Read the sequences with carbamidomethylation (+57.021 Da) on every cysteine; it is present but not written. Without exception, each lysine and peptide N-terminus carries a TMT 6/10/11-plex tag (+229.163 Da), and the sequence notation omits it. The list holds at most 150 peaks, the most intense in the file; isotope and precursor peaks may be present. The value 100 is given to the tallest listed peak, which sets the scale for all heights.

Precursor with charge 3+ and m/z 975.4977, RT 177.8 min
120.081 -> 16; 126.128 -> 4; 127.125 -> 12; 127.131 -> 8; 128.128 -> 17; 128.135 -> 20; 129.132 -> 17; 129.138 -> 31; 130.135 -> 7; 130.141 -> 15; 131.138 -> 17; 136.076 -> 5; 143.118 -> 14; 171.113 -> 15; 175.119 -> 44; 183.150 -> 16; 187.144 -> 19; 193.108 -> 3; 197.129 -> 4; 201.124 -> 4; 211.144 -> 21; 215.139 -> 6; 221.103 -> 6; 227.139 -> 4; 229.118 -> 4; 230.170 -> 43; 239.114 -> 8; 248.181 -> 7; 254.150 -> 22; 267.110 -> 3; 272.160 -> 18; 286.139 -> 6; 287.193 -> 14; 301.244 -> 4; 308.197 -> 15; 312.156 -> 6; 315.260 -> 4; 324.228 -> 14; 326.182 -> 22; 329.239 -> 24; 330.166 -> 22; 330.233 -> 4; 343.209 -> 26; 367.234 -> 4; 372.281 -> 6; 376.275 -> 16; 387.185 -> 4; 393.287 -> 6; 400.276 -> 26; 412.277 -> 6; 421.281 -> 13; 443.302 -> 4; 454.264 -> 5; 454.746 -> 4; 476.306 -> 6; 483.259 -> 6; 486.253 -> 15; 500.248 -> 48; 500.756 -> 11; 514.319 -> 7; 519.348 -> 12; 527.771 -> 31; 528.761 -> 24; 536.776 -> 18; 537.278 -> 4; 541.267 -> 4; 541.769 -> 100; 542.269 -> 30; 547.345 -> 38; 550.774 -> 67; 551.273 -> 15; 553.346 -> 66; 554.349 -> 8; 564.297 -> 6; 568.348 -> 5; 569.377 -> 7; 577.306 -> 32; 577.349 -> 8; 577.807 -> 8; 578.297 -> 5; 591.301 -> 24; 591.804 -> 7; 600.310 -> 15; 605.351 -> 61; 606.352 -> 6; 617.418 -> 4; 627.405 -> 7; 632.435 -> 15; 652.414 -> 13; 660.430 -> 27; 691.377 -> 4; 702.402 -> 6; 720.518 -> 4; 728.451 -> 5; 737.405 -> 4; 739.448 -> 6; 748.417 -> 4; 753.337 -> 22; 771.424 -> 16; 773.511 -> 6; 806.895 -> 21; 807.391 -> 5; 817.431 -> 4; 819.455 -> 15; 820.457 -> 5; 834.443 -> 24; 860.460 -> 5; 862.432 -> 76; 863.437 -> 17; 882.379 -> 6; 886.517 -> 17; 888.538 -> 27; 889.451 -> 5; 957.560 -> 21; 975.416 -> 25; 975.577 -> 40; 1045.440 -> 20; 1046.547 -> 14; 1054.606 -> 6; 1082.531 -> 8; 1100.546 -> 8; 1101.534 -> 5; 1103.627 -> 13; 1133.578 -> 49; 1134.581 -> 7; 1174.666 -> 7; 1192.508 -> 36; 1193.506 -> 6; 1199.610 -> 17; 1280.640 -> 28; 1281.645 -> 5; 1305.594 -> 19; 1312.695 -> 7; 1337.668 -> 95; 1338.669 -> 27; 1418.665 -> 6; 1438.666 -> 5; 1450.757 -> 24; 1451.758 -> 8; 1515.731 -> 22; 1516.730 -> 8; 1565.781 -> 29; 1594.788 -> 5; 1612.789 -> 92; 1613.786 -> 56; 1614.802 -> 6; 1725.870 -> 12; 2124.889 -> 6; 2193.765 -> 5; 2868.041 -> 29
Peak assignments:
ion	m/z
y1 +R	175.119
y6	753.337
y7 +E	882.379
y8 +Y	1045.440
y9 +F	1192.508
y10 +L	1305.594
y12 +PL	1515.731
y13 +P	1612.789
y13^2	806.895
y14 +I	1725.870
b1 +V	329.239
b2 +F	476.306
b3 +E	605.351
b4 +P	702.402
b5 +C	862.432
b6^2 +H	500.248
b7 +T	1100.546
b7^2	550.774
b8 +V	1199.610
b8^2	600.310
b9 +I	1312.695
y13-H2O	1594.788
b7-H2O	1082.531
b7-H2O^2	541.769
b8-H2O^2	591.301
a1	301.244
a3	577.349
a5	834.443
internal IPP	308.197
internal PLL	324.228
internal IPPL	421.281
internal PPLLF	568.348
immonium F	120.081
immonium Y	136.076
intact tag	230.170
reporter	126.128
reporter	127.125
reporter	127.131
reporter	128.128
reporter	128.135
reporter	129.132
reporter	129.138
reporter	130.135
reporter	130.141
reporter	131.138
b7-H2O^2 iso1	542.269
b7^2 iso1	551.273
b8-H2O^2 iso1	591.804
b3 iso1	606.352
y13^2 iso1	807.391
b5 iso1	863.437
y9 iso1	1193.506
y12 iso1	1516.730
y13 iso1	1613.786
y13 iso2	1614.802
Proposed peptide: VFEPCHTVIPPLLFYEGCVFDR, probability 99%
Modified residues: only the fixed ones
Precursor mass error: +3.7 ppm
Share of listed intensity explained: 48%
Precursor neutral mass: 2923.471 Da

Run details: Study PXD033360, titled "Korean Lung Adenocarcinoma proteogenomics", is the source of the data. Origin (species): Homo sapiens. The sample: material: lung tissue; clinical group: never-smoker lung adenocarcinoma without EGFR or ALK alteration; extract: tryptic peptides, high-pH reversed-phase fraction, global proteome; fraction: 12. For digestion, trypsin was used. Instrument: Q Exactive (fragmentation by HCD).